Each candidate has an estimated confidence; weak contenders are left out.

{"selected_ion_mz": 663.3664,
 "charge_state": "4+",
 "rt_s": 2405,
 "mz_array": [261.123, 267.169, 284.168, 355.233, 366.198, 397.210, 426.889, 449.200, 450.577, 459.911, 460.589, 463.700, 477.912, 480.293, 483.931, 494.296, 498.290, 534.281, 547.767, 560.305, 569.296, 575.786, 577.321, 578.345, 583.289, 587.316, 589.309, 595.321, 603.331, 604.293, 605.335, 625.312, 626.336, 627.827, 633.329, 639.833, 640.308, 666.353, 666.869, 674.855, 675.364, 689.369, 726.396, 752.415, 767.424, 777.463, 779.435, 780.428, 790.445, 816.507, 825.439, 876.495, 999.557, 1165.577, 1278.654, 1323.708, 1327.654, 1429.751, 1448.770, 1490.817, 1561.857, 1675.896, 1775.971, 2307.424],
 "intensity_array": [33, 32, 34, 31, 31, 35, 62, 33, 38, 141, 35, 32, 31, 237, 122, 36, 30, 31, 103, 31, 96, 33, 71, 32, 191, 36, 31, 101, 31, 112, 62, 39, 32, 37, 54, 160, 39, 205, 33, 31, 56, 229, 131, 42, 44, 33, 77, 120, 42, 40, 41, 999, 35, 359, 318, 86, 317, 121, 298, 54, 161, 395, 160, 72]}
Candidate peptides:
1) KLTAYHEGGHAIVALNVPLADPVHK (99%)
Chemical formula: C121H192N34O33
Precursor mass error: -1.0 ppm
Intensity explained: 62%
Backbone bonds with an ion: 13 of 24
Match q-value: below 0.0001
Protein match: ATP-dependent zinc metalloprotease FtsH (ftsH, B8H444)
Measured neutral mass: 2649.436 Da
Fragment annotation: {"284.17": "y2", "355.23": "int(AIVA)", "397.21": "int(PLAD)", "426.89": "b12 3+", "459.91": "b13 3+", "480.29": "y4", "547.77": "b10 2+", "560.31": "b5-NH3", "583.29": "b11 2+", "595.32": "y5", "639.83": "b12 2+", "666.35": "y6", "689.37": "b13 2+", "779.44": "y7", "825.44": "b7-H2O", "876.50": "y8", "1165.58": "b11", "1278.65": "b12", "1448.77": "b14", "1561.86": "b15", "1675.90": "b16"}

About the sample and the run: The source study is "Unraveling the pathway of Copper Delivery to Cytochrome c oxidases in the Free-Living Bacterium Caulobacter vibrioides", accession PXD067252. The sample comes from Caulobacter vibrioides NA1000. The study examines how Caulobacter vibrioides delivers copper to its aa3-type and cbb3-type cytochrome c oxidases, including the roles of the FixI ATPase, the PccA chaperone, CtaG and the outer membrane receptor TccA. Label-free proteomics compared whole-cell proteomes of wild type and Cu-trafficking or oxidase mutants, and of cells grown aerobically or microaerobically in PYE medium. Peptides were generated by digestion with trypsin. What were the spectra measured on? timsTOF Pro.